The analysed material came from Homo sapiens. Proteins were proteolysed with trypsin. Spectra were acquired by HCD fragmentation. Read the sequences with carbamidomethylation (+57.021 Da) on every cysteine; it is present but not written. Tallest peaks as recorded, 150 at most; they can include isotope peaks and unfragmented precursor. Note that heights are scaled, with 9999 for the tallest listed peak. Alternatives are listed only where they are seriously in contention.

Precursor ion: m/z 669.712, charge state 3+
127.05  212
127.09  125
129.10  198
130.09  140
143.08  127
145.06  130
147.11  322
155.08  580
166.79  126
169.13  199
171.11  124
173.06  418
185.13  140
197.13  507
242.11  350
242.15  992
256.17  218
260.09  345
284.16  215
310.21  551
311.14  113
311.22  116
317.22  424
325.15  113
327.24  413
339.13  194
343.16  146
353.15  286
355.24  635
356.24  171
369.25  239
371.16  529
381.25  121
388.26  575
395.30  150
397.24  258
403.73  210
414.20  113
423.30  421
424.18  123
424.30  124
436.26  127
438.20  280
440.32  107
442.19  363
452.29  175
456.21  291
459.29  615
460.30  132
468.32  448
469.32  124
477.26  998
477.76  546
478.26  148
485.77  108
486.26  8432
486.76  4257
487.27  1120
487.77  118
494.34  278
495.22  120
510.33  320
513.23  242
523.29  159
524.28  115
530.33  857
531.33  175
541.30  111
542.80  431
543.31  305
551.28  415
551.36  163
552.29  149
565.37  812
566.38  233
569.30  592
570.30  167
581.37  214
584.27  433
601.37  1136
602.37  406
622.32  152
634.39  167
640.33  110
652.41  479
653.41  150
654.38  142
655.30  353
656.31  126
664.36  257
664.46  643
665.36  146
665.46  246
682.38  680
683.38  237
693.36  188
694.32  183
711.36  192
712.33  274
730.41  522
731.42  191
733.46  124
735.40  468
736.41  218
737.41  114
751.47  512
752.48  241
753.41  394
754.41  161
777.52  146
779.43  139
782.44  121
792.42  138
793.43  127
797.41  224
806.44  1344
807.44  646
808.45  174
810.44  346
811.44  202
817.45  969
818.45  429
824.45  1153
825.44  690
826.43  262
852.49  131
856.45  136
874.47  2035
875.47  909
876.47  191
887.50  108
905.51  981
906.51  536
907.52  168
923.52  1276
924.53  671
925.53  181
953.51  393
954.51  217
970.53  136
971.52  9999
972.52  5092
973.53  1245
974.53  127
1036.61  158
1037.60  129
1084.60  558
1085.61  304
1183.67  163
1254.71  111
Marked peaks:
- int. PG-CO, 127.09
- y1-H2O, 129.10
- y1-NH3, 130.09
- int. AA, 143.08
- a2, 145.06
- y1, 147.11
- int. PG, 155.08
- int. PV-CO, 169.13
- int. AV, 171.11
- b2, 173.06
- int. IA, 185.13
- int. PV, 197.13
- int. PGS, 242.11
- int. AAV, 242.15
- int. IAA, 256.17
- b3, 260.09
- int. SPV, 284.16
- int. PVL, 310.21
- int. PVL M+1, 311.22
- y3, 317.22
- b4-H2O, 339.13
- int. Q(deam)AAA, 343.16
- int. IAAV, 355.24
- int. IAAV M+1, 356.24
- int. LIAA, 369.25
- int. PGSQ(deam), 371.16
- int. AVIP, 381.25
- y4, 388.26
- int. SPVL, 397.24
- int. PVLI, 423.30
- int. PVLI M+1, 424.30
- b5-H2O, 438.20
- int. PGSQ(deam)A, 442.19
- b5, 456.21
- y5, 459.29
- y5 M+1, 460.30
- y11-H2O²⁺, 477.26
- y11-H2O²⁺ M+1, 477.76
- y11-H2O²⁺ M+2, 478.26
- y11²⁺, 486.26
- y11²⁺ M+1, 486.76
- y11²⁺ M+2, 487.27
- y11²⁺ M+3, 487.77
- int. PVLIA, 494.34
- int. PGSQ(deam)AA, 513.23
- y6, 530.33
- y6 M+1, 531.33
- a6, 541.30
- y12²⁺, 542.80
- y12²⁺ M+1, 543.31
- b6-H2O, 551.28
- b6-H2O M+1, 552.29
- int. PVLIAA, 565.37
- int. PVLIAA M+1, 566.38
- b6, 569.30
- b6 M+1, 570.30
- y7, 601.37
- y7 M+1, 602.37
- a7, 654.38
- b7, 682.38
- b7 M+1, 683.38
- y8, 730.41
- y8 M+1, 731.42
- b8-H2O, 735.40
- b8-H2O M+1, 736.41
- b8-H2O M+2, 737.41
- b8, 753.41
- b8 M+1, 754.41
- b9-H2O, 806.44
- b9-H2O M+1, 807.44
- b9-H2O M+2, 808.45
- y9, 817.45
- y9 M+1, 818.45
- b9, 824.45
- y10-H2O, 856.45
- y10, 874.47
- y10 M+1, 875.47
- y10 M+2, 876.47
- b10-H2O, 905.51
- b10-H2O M+1, 906.51
- b10-H2O M+2, 907.52
- b10, 923.52
- b10 M+1, 924.53
- b10 M+2, 925.53
- y11-H2O, 953.51
- y11-H2O M+1, 954.51
- y11, 971.52
- y11 M+1, 972.52
- y11 M+2, 973.53
- y11 M+3, 974.53
- b11, 1036.61
- b11 M+1, 1037.60
- y12, 1084.60
- y12 M+1, 1085.61
- y13, 1183.67
- y14, 1254.71
Sequences that fit: {"GDSPVLIAAVIPGSQ(deam)AAAAGLK": "99%"}
Modified residues: deamidation on Q15
Calculated mass: 2006.1048 Da
Backbone bonds with an ion: 18 of 21